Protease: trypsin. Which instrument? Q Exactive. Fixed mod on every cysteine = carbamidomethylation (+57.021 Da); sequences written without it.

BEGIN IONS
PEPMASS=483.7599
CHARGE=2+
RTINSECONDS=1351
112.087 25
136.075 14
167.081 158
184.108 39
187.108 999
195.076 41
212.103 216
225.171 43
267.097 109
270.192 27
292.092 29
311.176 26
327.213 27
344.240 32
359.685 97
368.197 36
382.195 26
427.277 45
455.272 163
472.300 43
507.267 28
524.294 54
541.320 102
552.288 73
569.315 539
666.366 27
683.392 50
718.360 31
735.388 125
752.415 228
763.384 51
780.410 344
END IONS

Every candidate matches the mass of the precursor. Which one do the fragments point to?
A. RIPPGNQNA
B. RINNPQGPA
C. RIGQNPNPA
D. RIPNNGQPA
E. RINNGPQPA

RIGQNPNPA (C). b and y ions matched: 1 for A, 3 for B, 7 for C, 3 for D and 3 for E.

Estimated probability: 99%
Matched peaks: {"112.087": "imm. R-NH3", "184.108": "int NP-CO", "187.108": "y2", "212.103": "int NP", "270.192": "b2", "327.213": "b3", "382.195": "b7-NH3^2+", "427.277": "a4", "455.272": "b4", "541.320": "a5", "552.288": "b5-NH3", "569.315": "b5", "666.366": "b6", "752.415": "a7", "763.384": "b7-NH3", "780.410": "b7"}